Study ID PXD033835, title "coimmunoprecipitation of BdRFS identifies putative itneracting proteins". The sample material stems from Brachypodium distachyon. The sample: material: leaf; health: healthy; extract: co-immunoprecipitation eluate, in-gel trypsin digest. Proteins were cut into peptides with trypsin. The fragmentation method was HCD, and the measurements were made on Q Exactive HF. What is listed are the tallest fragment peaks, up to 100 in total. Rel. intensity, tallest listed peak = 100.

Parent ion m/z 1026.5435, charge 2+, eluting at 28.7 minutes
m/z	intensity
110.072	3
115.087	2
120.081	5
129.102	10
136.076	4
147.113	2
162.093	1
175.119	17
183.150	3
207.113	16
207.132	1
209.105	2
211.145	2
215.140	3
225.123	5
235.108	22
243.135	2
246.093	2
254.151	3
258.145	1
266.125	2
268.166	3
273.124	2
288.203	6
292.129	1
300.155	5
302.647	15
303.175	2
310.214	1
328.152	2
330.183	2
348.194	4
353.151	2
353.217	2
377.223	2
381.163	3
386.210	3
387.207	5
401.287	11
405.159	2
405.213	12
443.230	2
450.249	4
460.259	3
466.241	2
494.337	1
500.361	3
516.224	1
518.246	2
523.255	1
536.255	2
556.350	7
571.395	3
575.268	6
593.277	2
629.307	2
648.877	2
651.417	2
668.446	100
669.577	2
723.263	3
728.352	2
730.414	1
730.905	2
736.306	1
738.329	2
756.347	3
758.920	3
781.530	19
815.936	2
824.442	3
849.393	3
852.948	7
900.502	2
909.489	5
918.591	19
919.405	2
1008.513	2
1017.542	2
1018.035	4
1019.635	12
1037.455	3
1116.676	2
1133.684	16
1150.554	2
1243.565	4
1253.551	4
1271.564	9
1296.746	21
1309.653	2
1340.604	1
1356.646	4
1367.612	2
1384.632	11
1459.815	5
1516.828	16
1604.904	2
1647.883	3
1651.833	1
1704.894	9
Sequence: SFIGMGYYNTHIPAVILR
How sure: 0.99
Chemical formula: C96H146N24O24S; Explained intensity: 78%; Cleavages seen: 16 of 17; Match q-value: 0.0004; Source protein: Glycine cleavage system P protein (LOC100845191, I1HQW3); Position in protein: 142-159; Measured neutral mass: 2051.072 Da; Residues whose order the peaks leave open: S1-F2
Fragment matches:
y6+	668.446
b2+	235.108
y11+	1296.746
y8+	918.591
y7+	781.530
y1+	175.119
y10+	1133.684
a2+	207.113
y13+	1516.828
y9+	1019.635
b4+	405.213
b12+	1384.632
y3+	401.287
y15+	1704.894
b11+	1271.564
y15++	852.948
y2+	288.203
b6-H2O+	575.268
Imm-F	120.081
b4-H2O+	387.207
y12+	1459.815
y16++	909.489
precursor-NH3++	1018.035
a12+	1356.646
b11-H2O+	1253.551
Imm-Y	136.076
b3+	348.194
a11+	1243.565
y14++	824.442
y13++	758.920
y4+	500.361
internal IP-CO	183.150
y5+	571.395
internal PAV	268.166
b7+	756.347
y14+	1647.883
Imm-H	110.072
y6-NH3+	651.417
precursor-H2O++	1017.542
y11++	648.877
internal NTHI	466.241
b8+	919.405
b12-NH3+	1367.612
y14-NH3++	815.936
b5+	536.255
b7-H2O+	738.329
a4+	377.223
internal GMG	246.093
b6+	593.277
internal IP	211.145
b5-H2O+	518.246
b3-H2O+	330.183
internal PAVIL	494.337
internal YNTH	516.224
y12++	730.414